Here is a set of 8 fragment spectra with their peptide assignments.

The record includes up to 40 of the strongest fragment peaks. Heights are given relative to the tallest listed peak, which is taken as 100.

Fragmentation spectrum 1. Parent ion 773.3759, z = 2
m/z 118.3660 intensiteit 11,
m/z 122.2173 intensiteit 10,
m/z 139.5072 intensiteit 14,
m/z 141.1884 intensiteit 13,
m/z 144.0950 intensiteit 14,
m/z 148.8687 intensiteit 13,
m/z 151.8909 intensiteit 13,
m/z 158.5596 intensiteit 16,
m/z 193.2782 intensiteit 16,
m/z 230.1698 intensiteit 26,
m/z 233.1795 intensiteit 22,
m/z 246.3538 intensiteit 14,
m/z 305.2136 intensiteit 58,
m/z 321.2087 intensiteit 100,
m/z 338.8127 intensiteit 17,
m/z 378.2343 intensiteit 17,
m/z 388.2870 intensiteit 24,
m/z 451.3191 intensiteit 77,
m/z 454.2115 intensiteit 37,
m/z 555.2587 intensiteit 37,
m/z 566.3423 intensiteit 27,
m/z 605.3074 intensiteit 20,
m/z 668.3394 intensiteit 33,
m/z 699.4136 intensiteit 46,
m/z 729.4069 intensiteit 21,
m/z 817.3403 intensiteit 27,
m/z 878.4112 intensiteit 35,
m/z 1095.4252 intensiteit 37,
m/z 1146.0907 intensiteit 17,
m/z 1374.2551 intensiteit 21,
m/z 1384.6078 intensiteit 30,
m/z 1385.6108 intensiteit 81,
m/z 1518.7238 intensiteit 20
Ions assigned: 451.3191 [y(1)] | 566.3423 [y(2)] | 729.4069 [y(3)] | 878.4112 [y(4)] | 454.2115 [b(1)] | 555.2587 [b(2)] | 668.3394 [b(3)] | 817.3403 [b(4)] | 1095.4252 [b(6)] | 305.2136 [tag ion]
Putative peptide: [+304.2071]-C[+45.9877]TLC[+45.9877]YDK[+304.2071]
Certainty: probable, 90%
Close rivals: none

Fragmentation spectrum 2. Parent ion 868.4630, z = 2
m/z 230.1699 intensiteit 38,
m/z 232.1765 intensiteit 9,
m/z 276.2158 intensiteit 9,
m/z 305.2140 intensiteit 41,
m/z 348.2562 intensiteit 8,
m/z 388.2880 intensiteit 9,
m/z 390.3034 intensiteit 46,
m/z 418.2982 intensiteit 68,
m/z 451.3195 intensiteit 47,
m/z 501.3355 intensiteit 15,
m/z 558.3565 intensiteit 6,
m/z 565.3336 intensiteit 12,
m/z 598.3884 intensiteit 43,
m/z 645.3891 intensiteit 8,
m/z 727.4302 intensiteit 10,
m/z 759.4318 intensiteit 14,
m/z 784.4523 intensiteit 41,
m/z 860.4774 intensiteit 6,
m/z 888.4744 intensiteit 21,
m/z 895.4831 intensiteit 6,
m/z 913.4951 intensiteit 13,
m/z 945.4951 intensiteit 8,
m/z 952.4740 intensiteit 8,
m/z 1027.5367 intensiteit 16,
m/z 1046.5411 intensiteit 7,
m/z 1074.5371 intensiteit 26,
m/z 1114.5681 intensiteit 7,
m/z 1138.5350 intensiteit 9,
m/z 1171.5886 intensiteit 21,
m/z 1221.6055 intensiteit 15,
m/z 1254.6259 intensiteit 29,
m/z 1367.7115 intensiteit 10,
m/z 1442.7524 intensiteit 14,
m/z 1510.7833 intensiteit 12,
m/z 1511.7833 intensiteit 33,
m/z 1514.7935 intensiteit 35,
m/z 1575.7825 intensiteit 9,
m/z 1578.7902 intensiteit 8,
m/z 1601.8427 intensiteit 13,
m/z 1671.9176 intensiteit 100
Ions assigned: 451.3195 [y(1)] | 598.3884 [y(2)] | 727.4302 [y(3)] | 784.4523 [y(4)] | 913.4951 [y(5)] | 1027.5367 [y(6)] | 1114.5681 [y(7)] | 1171.5886 [y(8)] | 418.2982 [b(1)] | 565.3336 [b(2)] | 952.4740 [b(6)] | 1138.5350 [b(8)] | 895.4831 [y(5)-H2O] | 1254.6259 [y(9)-CH4SO] | 501.3355 [b(2)-CH4SO] | 558.3565 [b(3)-CH4SO] | 645.3891 [b(4)-CH4SO] | 759.4318 [b(5)-CH4SO] | 888.4744 [b(6)-CH4SO] | 945.4951 [b(7)-CH4SO] | 1074.5371 [b(8)-CH4SO] | 1221.6055 [b(9)-CH4SO] | 390.3034 [a(1)] | 305.2140 [tag ion]
Putative peptide: (tmtpro)-LM(ox)GSNEGEFK(tmtpro)
Certainty: secure, 99%
Close rivals: none
Formula: C63[13C]14H124N14[15N]4O24S

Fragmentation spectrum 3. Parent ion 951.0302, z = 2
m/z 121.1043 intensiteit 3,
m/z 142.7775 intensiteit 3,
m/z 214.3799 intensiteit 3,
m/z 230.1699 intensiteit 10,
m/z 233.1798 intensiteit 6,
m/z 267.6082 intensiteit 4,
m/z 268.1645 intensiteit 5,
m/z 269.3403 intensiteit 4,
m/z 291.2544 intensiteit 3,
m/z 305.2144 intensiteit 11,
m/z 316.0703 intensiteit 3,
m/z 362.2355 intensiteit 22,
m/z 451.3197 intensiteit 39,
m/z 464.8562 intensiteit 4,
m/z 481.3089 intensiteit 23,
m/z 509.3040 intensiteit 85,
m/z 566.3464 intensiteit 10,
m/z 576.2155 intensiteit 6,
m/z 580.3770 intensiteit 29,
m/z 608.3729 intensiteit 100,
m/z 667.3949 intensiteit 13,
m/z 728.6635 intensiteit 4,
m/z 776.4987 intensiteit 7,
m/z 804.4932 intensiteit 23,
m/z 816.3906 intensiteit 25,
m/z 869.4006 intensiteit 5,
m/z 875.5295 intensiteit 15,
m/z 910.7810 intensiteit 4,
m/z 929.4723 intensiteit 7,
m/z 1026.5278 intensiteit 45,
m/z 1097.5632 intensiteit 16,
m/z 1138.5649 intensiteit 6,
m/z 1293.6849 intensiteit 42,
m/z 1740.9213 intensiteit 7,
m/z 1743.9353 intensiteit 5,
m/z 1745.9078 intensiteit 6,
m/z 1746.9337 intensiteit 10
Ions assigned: 451.3197 [y(1)] | 566.3464 [y(2)] | 667.3949 [y(3)] | 816.3906 [y(4)] | 929.4723 [y(5)] | 1026.5278 [y(6)] | 1097.5632 [y(7)] | 1293.6849 [y(9)] | 362.2355 [b(1)] | 509.3040 [b(2)] | 608.3729 [b(3)] | 804.4932 [b(5)] | 875.5295 [b(6)] | 481.3089 [a(2)] | 580.3770 [a(3)] | 776.4987 [a(5)] | 268.1645 [PVA internal] | 576.2155 [PIC[+45.9877]TD internal] | 305.2144 [tag ion]
Putative peptide: [+304.2071]-GFVPVAPIC[+45.9877]TDK[+304.2071]
Certainty: probable, 90%
Close rivals: none

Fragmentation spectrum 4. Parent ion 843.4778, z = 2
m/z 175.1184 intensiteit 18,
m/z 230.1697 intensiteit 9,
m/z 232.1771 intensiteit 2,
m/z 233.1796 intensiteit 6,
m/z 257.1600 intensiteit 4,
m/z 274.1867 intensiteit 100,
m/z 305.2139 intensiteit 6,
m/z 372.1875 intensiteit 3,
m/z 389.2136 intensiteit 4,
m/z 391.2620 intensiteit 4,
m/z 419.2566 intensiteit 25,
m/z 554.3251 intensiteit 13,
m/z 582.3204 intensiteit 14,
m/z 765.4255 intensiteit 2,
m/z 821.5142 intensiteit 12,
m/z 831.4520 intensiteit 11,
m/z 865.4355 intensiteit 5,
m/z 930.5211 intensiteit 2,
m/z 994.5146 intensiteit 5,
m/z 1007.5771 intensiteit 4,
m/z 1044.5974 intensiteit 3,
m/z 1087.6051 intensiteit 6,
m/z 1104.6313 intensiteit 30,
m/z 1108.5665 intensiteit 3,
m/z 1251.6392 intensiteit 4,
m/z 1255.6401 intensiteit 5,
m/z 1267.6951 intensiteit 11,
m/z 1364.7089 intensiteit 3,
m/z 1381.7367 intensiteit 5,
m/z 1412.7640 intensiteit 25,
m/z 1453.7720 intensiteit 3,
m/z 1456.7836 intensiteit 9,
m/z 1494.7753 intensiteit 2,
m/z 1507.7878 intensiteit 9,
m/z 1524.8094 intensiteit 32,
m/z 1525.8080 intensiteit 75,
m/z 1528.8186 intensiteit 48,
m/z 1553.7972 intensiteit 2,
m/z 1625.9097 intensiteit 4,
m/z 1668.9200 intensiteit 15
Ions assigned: 175.1184 [y(1)] | 274.1867 [y(2)] | 389.2136 [y(3)] | 821.5142 [y(4)] | 1007.5771 [y(6)] | 1104.6313 [y(7)] | 1267.6951 [y(8)] | 419.2566 [b(1)] | 582.3204 [b(2)] | 865.4355 [b(5)] | 1412.7640 [b(7)] | 257.1600 [y(2)-NH3] | 372.1875 [y(3)-NH3] | 1087.6051 [y(7)-NH3] | 391.2620 [a(1)] | 554.3251 [a(2)] | 831.4520 [PGEK(tmtpro)D internal] | 930.5211 [PGEK(tmtpro)DV internal] | 305.2139 [tag ion]
Putative peptide: (tmtpro)-NYPGEK(tmtpro)DVR
Certainty: secure, 99%
Close rivals: none
Formula: C62[13C]14H122N16[15N]4O22

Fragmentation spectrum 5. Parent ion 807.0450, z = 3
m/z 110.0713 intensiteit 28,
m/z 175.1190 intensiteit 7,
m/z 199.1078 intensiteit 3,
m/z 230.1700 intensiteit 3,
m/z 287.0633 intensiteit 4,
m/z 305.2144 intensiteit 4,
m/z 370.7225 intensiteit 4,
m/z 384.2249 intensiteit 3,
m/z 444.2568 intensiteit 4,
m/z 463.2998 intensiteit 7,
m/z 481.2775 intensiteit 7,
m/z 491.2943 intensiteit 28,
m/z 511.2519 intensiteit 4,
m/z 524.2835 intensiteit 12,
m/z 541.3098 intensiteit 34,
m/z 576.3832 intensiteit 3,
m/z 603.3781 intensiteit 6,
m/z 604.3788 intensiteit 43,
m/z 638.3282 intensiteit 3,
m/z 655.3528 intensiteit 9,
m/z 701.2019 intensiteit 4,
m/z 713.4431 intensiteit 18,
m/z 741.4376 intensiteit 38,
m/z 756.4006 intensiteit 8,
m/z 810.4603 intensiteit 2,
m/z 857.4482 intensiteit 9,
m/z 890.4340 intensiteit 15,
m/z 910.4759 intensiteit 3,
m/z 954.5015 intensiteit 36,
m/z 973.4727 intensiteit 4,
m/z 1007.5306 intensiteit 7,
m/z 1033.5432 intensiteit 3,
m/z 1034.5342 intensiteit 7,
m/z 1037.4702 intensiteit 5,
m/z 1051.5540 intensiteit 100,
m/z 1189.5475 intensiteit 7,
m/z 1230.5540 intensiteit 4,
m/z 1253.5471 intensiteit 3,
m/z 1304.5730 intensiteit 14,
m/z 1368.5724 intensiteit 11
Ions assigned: 175.1190 [y(1)] | 444.2568 [y(4)] | 541.3098 [y(5)] | 655.3528 [y(6)] | 756.4006 [y(7)] | 857.4482 [y(8)] | 954.5015 [y(9)] | 1051.5540 [y(10)] | 491.2943 [b(1)] | 604.3788 [b(2)] | 741.4376 [b(3)] | 890.4340 [b(4)] | 1037.4702 [b(5)] | 1253.5471 [b(7)] | 1368.5724 [b(8)] | 524.2835 [y(5)-NH3] | 638.3282 [y(6)-NH3] | 1033.5432 [y(10)-H2O] | 1034.5342 [y(10)-NH3] | 973.4727 [b(5)-CH4SO] | 1189.5475 [b(7)-CH4SO] | 1304.5730 [b(8)-CH4SO] | 463.2998 [a(1)] | 576.3832 [a(2)] | 713.4431 [a(3)] | 199.1078 [PT internal] | 287.0633 [HC[+45.9877] internal] | 511.2519 [PPTTN internal] | 110.0713 [immonium H] | 305.2144 [tag ion]
Putative peptide: [+304.2071]-WLHC[+45.9877]M[+15.9949]TDDPPTTNPPTAR
Certainty: probable, 90%
Close rivals: none

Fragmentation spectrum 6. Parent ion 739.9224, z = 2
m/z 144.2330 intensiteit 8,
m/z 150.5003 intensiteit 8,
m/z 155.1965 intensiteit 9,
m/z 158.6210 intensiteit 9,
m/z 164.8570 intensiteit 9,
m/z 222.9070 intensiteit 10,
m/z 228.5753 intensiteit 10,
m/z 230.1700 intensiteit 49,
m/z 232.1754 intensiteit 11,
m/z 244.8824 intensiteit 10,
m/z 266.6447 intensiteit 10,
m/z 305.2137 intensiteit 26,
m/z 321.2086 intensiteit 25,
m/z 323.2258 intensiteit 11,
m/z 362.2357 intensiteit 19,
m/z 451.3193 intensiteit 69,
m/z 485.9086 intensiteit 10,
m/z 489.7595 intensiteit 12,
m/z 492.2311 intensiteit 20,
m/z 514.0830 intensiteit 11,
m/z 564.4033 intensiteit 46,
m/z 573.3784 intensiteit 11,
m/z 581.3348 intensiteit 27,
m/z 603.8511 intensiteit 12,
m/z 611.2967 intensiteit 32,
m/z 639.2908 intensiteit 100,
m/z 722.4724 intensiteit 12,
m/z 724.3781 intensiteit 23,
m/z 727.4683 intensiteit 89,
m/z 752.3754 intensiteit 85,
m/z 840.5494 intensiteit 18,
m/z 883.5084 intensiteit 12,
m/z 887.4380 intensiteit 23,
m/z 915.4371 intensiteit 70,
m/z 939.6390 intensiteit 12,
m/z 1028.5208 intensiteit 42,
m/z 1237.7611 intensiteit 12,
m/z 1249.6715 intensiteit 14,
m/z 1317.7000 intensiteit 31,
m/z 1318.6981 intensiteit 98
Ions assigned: 451.3193 [y(1)] | 564.4033 [y(2)] | 727.4683 [y(3)] | 840.5494 [y(4)] | 362.2357 [b(1)] | 639.2908 [b(3)] | 752.3754 [b(4)] | 915.4371 [b(5)] | 1028.5208 [b(6)] | 611.2967 [a(3)] | 724.3781 [a(4)] | 887.4380 [a(5)] | 305.2137 [tag ion]
Putative peptide: [+304.2071]-GC[+45.9877]QIYLK[+304.2071]
Certainty: probable, 90%
Close rivals: none

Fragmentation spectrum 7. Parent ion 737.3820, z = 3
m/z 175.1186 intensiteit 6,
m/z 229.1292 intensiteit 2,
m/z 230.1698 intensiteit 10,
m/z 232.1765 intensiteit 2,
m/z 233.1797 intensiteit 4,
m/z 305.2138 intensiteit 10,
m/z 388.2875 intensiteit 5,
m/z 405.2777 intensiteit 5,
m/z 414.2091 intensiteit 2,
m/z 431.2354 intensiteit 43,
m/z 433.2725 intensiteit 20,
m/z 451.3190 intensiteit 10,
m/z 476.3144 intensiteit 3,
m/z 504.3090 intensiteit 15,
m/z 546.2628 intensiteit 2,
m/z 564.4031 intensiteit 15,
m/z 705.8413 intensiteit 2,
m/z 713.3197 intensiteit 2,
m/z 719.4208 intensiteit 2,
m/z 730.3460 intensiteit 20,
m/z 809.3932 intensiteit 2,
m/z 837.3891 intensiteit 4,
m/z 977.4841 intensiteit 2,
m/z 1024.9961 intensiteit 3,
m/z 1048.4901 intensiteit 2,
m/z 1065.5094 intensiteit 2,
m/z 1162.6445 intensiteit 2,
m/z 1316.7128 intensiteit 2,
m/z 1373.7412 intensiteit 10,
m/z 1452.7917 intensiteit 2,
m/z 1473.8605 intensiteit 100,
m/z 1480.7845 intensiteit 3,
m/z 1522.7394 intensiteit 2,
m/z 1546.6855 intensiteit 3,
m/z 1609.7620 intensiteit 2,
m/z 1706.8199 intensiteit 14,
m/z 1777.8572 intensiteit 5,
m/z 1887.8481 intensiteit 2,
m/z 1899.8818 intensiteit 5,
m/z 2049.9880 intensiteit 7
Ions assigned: 175.1186 [y(1)] | 431.2354 [y(4)] | 546.2628 [y(5)] | 730.3460 [y(7)] | 1162.6445 [y(8)] | 1373.7412 [y(10)] | 1522.7394 [y(11)] | 1609.7620 [y(12)] | 1706.8199 [y(13)] | 1777.8572 [y(14)] | 433.2725 [b(1)] | 504.3090 [b(2)] | 837.3891 [b(5)] | 1048.4901 [b(7)] | 1480.7845 [b(8)] | 229.1292 [y(2)-NH3] | 414.2091 [y(4)-NH3] | 713.3197 [y(7)-NH3] | 405.2777 [a(1)] | 476.3144 [a(2)] | 809.3932 [a(5)] | 1452.7917 [a(8)] | 977.4841 [PSC[+45.9877]PNK[+304.2071] internal] | 305.2138 [tag ion]
Putative peptide: [+304.2071]-QAPSC[+45.9877]PNK[+304.2071]PSDGQAR
Certainty: probable, 90%
Close rivals: none

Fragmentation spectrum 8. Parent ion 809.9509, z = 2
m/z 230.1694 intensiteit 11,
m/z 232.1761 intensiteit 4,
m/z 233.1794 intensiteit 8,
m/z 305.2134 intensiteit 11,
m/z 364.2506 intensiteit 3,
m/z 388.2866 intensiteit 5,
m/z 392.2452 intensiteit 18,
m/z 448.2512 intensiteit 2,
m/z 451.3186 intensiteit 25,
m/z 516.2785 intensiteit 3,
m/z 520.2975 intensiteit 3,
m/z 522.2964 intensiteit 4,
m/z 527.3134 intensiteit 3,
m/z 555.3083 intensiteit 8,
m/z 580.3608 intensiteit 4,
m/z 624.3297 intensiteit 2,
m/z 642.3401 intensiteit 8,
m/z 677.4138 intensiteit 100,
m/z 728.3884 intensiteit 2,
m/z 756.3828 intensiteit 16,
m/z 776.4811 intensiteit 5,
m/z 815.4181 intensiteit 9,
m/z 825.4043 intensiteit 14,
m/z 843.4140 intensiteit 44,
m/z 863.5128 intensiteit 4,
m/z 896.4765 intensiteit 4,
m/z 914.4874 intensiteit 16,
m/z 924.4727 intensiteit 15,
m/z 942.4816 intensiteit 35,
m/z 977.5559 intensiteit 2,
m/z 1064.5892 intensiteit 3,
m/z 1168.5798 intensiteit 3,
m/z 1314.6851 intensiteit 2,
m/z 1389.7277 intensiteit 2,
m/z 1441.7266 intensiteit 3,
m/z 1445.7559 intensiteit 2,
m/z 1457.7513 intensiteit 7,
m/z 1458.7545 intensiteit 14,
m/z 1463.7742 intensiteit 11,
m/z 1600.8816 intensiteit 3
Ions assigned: 451.3186 [y(1)] | 580.3608 [y(2)] | 677.4138 [y(3)] | 776.4811 [y(4)] | 863.5128 [y(5)] | 977.5559 [y(6)] | 1064.5892 [y(7)] | 392.2452 [b(1)] | 555.3083 [b(2)] | 642.3401 [b(3)] | 756.3828 [b(4)] | 843.4140 [b(5)] | 942.4816 [b(6)] | 1168.5798 [b(8)] | 624.3297 [b(3)-H2O] | 825.4043 [b(5)-H2O] | 924.4727 [b(6)-H2O] | 364.2506 [a(1)] | 527.3134 [a(2)] | 728.3884 [a(4)] | 815.4181 [a(5)] | 914.4874 [a(6)] | 305.2134 [tag ion]
Putative peptide: (tmtpro)-SYSNSVPEK(tmtpro)
Certainty: secure, 99%
Close rivals: none
Formula: C59[13C]14H117N13[15N]4O23

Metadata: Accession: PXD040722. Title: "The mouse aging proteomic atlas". Sample species: Mus musculus. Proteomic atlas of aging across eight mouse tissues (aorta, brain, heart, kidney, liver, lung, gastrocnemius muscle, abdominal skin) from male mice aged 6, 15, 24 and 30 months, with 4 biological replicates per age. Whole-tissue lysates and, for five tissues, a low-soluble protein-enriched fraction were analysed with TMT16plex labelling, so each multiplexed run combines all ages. Proteins were digested with trypsin. The mass spectrometer used for acquisition was Orbitrap Fusion Lumos.